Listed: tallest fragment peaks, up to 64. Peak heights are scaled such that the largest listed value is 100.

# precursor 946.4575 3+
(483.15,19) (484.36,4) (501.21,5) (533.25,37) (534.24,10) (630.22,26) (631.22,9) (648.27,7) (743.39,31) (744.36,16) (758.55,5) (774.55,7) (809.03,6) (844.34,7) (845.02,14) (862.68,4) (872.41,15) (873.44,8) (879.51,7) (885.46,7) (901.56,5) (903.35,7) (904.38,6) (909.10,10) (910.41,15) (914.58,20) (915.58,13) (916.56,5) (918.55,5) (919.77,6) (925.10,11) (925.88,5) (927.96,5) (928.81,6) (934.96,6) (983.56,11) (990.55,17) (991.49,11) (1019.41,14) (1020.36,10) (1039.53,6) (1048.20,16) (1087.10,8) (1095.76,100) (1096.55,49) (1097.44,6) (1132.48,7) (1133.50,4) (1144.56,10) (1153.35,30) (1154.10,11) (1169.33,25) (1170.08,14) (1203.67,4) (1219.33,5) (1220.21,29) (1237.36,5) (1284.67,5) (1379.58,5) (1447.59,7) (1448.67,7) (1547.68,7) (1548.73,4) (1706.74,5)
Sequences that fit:
#1 (+42.01)-AASQTFPLGPTHEPASALM(+15.99)EPLPC(+57.02)TR 0.99
Modifications: acetylation on the N-terminus, oxidation on M19 and carbamidomethylation on C24 | Precursor error: -0.6 ppm | Share of listed intensity explained: 61% | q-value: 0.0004 | Protein match: Single-strand selective monofunctional uracil DNA glycosylase (Smug1, Q6P5C5) | Residues: 2-27 | Neutral mass: 2836.351 Da | Residues whose order the peaks leave open: A2-T5, P7-L8, G9-E13, P14-A15, P21-L22, P23-R26
Interpreted peaks:
(483.15,19) [b(5)-H2O] (484.36,4) [n/a] (501.21,5) [b(5)] (533.25,37) [y(4)] (534.24,10) [y(4) iso1] (630.22,26) [b(6)-H2O] (631.22,9) [b(6)-H2O iso1] (648.27,7) [b(6)] (743.39,31) [y(6)] (744.36,16) [y(6) iso1] (758.55,5) [n/a] (774.55,7) [b(15)(2+)] (809.03,6) [b(16)-H2O(2+)] (844.34,7) [n/a] (845.02,14) [n/a] (862.68,4) [n/a] (872.41,15) [y(7)] (873.44,8) [y(7) iso1] (879.51,7) [n/a] (885.46,7) [n/a] (901.56,5) [n/a] (903.35,7) [n/a] (904.38,6) [n/a] (909.10,10) [y(25)(3+)] (910.41,15) [b(18)(2+)] (914.58,20) [n/a] (915.58,13) [n/a] (916.56,5) [n/a] (918.55,5) [n/a] (919.77,6) [n/a] (925.10,11) [n/a] (925.88,5) [n/a] (927.96,5) [n/a] (928.81,6) [n/a] (934.96,6) [n/a] (983.56,11) [b(19)(2+)] (990.55,17) [y(18)(2+)] (991.49,11) [n/a] (1019.41,14) [y(8)] (1020.36,10) [y(8) iso1] (1039.53,6) [n/a] (1048.20,16) [b(20)(2+)] (1087.10,8) [n/a] (1095.76,100) [y(20)(2+)] (1096.55,49) [n/a] (1097.44,6) [n/a] (1132.48,7) [y(9)] (1133.50,4) [y(9) iso1] (1144.56,10) [b(22)-NH3(2+) or b(22)-H2O(2+)] (1153.35,30) [b(22)(2+)] (1154.10,11) [n/a] (1169.33,25) [y(21)(2+)] (1170.08,14) [n/a] (1203.67,4) [y(10)] (1219.33,5) [n/a] (1220.21,29) [n/a] (1237.36,5) [n/a] (1284.67,5) [n/a] (1379.58,5) [b(13)] (1447.59,7) [n/a] (1448.67,7) [n/a] (1547.68,7) [b(15)] (1548.73,4) [b(15) iso1] (1706.74,5) [n/a]

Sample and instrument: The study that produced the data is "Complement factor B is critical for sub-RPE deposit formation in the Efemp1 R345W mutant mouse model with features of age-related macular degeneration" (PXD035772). The sample was prepared from Mus musculus. Digestion enzyme: trypsin. Fragmentation by CID; spectra measured on Orbitrap Fusion Lumos. Low-resolution MS/MS; allow 0.5 m/z on fragment masses.